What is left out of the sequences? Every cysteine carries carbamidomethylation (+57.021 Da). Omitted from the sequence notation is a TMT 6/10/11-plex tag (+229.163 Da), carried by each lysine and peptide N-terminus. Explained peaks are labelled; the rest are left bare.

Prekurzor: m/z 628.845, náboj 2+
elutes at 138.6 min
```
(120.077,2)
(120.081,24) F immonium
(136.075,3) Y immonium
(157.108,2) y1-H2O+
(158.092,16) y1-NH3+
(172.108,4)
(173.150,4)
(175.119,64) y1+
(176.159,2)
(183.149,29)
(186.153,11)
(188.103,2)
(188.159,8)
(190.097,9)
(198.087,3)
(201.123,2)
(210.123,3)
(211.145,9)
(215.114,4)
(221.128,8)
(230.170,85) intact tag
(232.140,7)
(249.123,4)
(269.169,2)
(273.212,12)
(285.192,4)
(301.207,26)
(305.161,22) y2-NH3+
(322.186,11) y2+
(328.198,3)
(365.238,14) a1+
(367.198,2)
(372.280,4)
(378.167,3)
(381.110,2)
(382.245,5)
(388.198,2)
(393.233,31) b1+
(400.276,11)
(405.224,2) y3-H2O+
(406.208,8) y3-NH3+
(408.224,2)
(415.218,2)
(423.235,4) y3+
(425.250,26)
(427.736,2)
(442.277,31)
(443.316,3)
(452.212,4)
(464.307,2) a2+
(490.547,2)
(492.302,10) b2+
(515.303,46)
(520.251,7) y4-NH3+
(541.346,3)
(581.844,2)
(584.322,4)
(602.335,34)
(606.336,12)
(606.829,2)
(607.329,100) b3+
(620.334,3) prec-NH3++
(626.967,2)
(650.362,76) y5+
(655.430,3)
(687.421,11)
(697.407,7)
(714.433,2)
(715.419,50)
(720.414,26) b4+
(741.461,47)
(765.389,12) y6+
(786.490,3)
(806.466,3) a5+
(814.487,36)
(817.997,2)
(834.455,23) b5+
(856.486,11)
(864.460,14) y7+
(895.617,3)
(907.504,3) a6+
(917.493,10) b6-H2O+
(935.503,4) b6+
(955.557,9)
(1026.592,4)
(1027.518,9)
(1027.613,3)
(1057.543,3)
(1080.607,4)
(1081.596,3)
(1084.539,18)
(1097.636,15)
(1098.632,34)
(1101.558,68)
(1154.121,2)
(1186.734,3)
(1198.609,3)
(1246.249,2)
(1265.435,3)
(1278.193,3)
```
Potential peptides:
#1 YVDINTFR | very high
Molecular formula: C55[13C]4H90N13[15N]O16 | Theoretical neutral mass: 1255.6764 Da | Intensity explained: 44% | Backbone bonds with an ion: 7 of 7 | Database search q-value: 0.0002 | Protein: Macrophage metalloelastase (MMP12, P39900) | Location: 242-249 | Protein's organism: Homo sapiens | Precursor neutral mass: 1255.675 Da | Order not fixed by the main ion series: none
Looks chimeric with: AVDSLVPIGR/2 at m/z 628.38, with 232.140 [y2+], 400.276 [b2+], 442.277 [y4+], 515.303 [b3+], 541.346 [y5+], 602.335 [b4+], 715.419 [b5+], 741.461 [y7+], 814.487 [b6+], 856.486 [y8+], 955.557 [y9+]

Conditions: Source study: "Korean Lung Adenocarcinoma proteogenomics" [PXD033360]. Sampled organism(s): Homo sapiens. Experimental condition: material: lung tissue; clinical group: never-smoker lung adenocarcinoma without EGFR or ALK alteration; extract: tryptic peptides, high-pH reversed-phase fraction, global proteome; fraction: 3. Enzymatic digestion was performed using trypsin. Fragmentation: HCD; instrument: Q Exactive.